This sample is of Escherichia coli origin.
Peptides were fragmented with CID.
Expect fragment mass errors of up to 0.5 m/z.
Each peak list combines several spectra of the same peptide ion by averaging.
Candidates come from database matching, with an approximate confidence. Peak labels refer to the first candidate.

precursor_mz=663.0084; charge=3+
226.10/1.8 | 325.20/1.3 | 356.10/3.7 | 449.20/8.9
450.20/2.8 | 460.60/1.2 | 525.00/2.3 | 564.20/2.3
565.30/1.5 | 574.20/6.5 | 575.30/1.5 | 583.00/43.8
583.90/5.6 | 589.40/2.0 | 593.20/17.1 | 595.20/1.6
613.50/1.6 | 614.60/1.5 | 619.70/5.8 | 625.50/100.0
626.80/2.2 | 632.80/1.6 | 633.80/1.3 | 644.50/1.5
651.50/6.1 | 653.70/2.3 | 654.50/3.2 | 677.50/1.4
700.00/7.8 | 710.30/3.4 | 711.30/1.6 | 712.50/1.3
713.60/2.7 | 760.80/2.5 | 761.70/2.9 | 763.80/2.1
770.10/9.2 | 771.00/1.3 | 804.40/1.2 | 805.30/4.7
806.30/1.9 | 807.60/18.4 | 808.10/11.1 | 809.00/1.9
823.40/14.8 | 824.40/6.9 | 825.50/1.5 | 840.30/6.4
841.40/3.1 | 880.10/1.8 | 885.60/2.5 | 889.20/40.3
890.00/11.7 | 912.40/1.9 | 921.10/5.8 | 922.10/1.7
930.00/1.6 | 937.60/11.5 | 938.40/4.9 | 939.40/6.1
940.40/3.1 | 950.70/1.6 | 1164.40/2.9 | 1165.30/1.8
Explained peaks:
* 449.20 = y4
* 564.20 = y5
* 840.30 = y7
* 939.40 = y8
* 1164.40 = y10
* 583.00 = y10++
* 651.50 = y11++
* 700.00 = y12++
* 763.80 = y13++
* 807.60 = y14++
* 889.20 = y15++
* 593.20 = y15+++
* 937.60 = y16++
* 625.50 = y16+++
* 589.40 = b5
* 823.40 = b7
* 770.10 = b13++
* 885.60 = b15++
* 921.10 = b16++
* 356.10 = b3-H2O
* 805.30 = b7-H2O
* 450.20 = y4 M+1
* 806.30 = b7-H2O M+1
* 824.40 = b7 M+1
* 841.40 = y7 M+1
* 940.40 = y8 M+1
* 1165.30 = y10 M+1
Proposed peptide: LPYSKPHPQVYLDC(cam)AAK
Chance of being right: 99%
Molecular formula: C91H139N23O25S; Calculated mass: 1986.0033 Da; Protein match: Hexitol phosphatase B (hxpB, P77247); Protein's organism: Escherichia coli